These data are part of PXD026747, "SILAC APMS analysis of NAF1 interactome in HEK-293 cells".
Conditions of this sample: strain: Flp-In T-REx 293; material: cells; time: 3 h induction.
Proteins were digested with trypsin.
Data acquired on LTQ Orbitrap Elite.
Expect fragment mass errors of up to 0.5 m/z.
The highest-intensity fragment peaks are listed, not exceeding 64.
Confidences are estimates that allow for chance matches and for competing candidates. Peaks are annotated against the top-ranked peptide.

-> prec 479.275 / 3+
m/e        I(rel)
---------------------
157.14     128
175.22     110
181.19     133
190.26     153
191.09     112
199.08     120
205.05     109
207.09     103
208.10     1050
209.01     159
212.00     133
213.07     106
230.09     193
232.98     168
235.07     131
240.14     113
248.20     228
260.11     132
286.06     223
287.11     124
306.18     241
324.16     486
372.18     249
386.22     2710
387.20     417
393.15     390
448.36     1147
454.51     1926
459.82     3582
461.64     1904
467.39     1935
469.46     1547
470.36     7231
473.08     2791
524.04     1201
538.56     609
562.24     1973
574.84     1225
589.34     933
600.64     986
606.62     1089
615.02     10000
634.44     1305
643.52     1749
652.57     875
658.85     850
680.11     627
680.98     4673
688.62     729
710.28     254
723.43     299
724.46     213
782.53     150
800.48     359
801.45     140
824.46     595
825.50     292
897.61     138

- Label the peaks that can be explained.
  y2 +GK(+4) 208.10, b11 2+ 615.02, b12 2+ +G 643.52, y3-NH3 306.18, b12-H2O 2+ 634.44

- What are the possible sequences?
  R(+6)PR(+6)PPNAPSQDGK(+4) - fairly high

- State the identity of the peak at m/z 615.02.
  The annotation at m/z 615.02 is b11 2+, which stands for the first 11 residues (RPRPPNAPSQD), charge 2+.

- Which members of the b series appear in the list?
  b11 and b12.

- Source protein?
  Y-box-binding protein 3 (YBX3, P16989), residues 338 to 350.

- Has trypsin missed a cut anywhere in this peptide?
  No site was missed.